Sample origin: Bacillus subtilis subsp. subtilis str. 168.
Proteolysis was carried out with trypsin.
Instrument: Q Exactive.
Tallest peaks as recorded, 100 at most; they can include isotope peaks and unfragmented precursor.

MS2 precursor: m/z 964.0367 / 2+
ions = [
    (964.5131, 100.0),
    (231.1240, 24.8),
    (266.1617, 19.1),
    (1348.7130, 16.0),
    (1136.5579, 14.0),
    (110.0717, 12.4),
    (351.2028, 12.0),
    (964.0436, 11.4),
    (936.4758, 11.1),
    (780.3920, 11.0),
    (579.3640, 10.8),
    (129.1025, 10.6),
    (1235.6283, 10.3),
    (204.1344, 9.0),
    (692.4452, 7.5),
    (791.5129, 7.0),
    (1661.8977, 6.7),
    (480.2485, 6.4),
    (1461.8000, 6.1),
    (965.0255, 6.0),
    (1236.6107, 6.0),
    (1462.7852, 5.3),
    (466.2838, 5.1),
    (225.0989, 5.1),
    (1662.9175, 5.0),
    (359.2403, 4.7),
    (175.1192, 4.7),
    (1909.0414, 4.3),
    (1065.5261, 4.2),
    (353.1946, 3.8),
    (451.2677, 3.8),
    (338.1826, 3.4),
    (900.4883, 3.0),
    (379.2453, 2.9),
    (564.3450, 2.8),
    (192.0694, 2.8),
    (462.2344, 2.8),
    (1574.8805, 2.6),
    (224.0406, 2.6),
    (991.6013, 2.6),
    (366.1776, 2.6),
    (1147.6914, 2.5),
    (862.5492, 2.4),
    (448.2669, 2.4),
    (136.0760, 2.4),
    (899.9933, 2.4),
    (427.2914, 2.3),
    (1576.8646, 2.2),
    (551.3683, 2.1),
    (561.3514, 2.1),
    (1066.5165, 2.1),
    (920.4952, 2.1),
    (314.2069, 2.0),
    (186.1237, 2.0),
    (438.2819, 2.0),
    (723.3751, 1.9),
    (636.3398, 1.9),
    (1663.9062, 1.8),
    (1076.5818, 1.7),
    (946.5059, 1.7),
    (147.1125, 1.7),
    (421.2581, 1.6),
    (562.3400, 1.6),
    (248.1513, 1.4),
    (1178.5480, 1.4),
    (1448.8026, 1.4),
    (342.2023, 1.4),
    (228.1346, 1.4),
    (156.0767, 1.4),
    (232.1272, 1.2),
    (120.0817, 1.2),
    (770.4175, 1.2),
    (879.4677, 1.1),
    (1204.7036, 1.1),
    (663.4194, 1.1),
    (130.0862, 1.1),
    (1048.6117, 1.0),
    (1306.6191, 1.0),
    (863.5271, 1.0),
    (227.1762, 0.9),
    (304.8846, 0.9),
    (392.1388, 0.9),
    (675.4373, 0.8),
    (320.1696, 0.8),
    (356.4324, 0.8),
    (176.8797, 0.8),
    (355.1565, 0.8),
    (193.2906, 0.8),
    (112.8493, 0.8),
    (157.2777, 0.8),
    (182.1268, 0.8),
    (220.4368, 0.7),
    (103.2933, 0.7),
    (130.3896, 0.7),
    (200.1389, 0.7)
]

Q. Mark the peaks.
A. 147.1125 [y1]; 204.1344 [y2]; 351.2028 [y3]; 480.2485 [y4]; 636.3398 [y6]; 723.3751 [y7]; 780.3920 [y8]; 879.4677 [y9]; 936.4758 [y10]; 1065.5261 [y11]; 1136.5579 [y12]; 1235.6283 [y13]; 1348.7130 [y14]; 1461.8000 [y15]; 1574.8805 [y16]; 1661.8977 [y17]; 899.9933 [y18++]; 266.1617 [b2]; 353.1946 [b3]; 466.2838 [b4]; 579.3640 [b5]; 692.4452 [b6]; 791.5129 [b7]; 862.5492 [b8]; 991.6013 [b9]; 1048.6117 [b10]; 1147.6914 [b11]; 1204.7036 [b12]; 1576.8646 [b16]; 129.1025 [y1-H2O]; 130.0862 [y1-NH3]; 186.1237 [y2-H2O]; 462.2344 [y4-H2O]; 248.1513 [b2-H2O]; 448.2669 [b4-H2O]; 561.3514 [b5-H2O]; 562.3400 [b5-NH3]; 438.2819 [a4]; 551.3683 [a5]; 964.0436 [precursor++]; 225.0989 [HS internal]; 227.1762 [II internal]; 314.2069 [SII internal]; 320.1696 [HSI-H2O internal]; 338.1826 [HSI internal]; 427.2914 [SIII internal]; 451.2677 [HSII internal]; 110.0717 [imm(H)]; 120.0817 [imm(F)]; 900.4883 [y18++ 13C]

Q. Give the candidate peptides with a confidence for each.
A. KHSIIIVAEGVGSGVEFGK
Confidence: 0.99

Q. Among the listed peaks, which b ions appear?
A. b2, b3, b4, b5, b6, b7, b8, b9, b10, b11, b12 and b16.

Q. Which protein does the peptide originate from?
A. ATP-dependent 6-phosphofructokinase (pfkA, O34529), residues 214 to 232.